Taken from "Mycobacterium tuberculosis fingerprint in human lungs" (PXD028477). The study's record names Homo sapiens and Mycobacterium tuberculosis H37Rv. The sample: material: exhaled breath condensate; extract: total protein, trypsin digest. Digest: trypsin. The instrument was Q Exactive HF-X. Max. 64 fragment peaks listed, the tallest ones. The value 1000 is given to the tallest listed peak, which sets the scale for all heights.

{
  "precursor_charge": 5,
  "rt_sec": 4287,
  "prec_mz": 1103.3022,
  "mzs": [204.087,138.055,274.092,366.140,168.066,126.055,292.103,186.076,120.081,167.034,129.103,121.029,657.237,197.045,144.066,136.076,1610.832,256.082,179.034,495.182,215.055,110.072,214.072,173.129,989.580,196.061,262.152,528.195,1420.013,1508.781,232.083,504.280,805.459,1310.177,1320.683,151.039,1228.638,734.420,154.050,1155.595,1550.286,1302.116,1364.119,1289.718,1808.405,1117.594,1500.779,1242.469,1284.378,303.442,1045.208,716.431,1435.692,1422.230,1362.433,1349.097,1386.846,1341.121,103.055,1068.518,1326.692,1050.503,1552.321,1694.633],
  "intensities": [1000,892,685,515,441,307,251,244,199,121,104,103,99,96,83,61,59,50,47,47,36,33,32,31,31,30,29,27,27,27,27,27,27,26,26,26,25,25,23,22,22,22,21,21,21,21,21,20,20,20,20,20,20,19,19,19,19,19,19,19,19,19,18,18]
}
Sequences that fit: no confident match
Neutral mass: 5511.475 Da